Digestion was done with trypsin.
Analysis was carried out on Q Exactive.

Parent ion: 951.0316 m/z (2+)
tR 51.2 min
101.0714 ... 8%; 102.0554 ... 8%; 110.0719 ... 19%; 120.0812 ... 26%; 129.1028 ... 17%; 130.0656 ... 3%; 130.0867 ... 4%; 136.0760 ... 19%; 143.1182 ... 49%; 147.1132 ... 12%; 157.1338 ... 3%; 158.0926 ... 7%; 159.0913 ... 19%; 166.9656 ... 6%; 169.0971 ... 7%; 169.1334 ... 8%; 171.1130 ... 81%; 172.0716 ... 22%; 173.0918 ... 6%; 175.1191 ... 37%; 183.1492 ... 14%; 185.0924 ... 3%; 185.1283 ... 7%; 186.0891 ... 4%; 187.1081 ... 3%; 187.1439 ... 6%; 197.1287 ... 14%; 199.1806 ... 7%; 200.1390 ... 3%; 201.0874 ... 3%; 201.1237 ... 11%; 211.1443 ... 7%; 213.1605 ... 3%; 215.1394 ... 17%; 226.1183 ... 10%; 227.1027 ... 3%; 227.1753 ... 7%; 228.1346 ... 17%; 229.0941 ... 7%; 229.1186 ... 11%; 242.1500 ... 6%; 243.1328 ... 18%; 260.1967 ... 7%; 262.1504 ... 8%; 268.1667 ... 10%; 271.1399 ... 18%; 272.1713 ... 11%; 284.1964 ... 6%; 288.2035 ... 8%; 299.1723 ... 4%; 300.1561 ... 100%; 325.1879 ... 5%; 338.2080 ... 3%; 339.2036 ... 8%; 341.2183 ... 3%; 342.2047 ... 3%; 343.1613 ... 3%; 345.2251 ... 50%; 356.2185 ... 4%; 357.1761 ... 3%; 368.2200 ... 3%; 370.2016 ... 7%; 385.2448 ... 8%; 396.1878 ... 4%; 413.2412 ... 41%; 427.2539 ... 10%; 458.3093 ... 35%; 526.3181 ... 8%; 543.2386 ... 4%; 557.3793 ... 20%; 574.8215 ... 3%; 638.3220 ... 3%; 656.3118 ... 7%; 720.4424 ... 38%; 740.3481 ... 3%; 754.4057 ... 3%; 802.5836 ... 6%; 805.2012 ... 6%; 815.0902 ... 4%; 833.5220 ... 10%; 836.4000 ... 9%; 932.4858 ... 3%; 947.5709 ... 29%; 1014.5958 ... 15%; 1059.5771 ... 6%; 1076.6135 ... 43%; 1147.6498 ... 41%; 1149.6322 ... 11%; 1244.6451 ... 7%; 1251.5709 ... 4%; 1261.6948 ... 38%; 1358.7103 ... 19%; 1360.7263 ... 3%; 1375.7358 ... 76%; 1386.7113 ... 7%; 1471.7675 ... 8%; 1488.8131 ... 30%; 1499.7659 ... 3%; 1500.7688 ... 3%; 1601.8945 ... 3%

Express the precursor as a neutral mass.
1900.049 Da; that is (m/z − 1.00728) times 2.

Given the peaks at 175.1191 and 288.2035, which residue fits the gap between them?
That is a gap of 113.0844, so it matches leucine or isoleucine (L/I) (residue mass 113.0841).

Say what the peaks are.
175.12 -> y1 +R | 288.20 -> y2 +L | 345.23 -> y3 +G | 458.31 -> y4 +I | 557.38 -> y5 +V | 720.44 -> y6 +Y | 833.52 -> y7 +I | 947.57 -> y8 +N | 1076.61 -> y9 +E | 1147.65 -> y10 +A | 1261.69 -> y11 +N | 1375.74 -> y12 +N | 1488.81 -> y13 +L | 1601.89 -> y14 +L | 171.11 -> b2 +AV | 300.16 -> b3 +E | 413.24 -> b4 +L | 754.41 -> b7 +LNN | 158.09 -> y1-NH3 | 1059.58 -> y9-NH3 | 1358.71 -> y12-NH3 | 143.12 -> a2 | 385.24 -> a4 | 173.09 -> internal AE-CO | 186.09 -> internal NA | 199.18 -> internal LL-CO | 200.14 -> internal LN-CO | 201.09 -> internal AE | 201.12 -> internal VE-CO | 213.16 -> internal VI | 215.14 -> internal EL-CO | 227.18 -> internal LL | 228.13 -> internal LN | 229.09 -> internal NN | 229.12 -> internal VE | 243.13 -> internal EL | 284.20 -> internal IGL | 338.21 -> internal ELL-H2O | 341.22 -> internal LLN | 342.20 -> internal VEL | 356.22 -> internal ELL | 357.18 -> internal ENI | 102.06 -> imm. E | 136.08 -> imm. Y

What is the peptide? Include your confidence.
AVELLNNAENIYVIGLR - almost certain

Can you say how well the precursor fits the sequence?
Theoretical m/z = 951.0282, thus error = +3.6 ppm.

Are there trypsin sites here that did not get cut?
Missed sites: 0.

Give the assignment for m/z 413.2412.
That peak, m/z 413.2412, is b4: the first 4 residues (AVEL), charge 1+.

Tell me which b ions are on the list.
b2, b3, b4 and b7.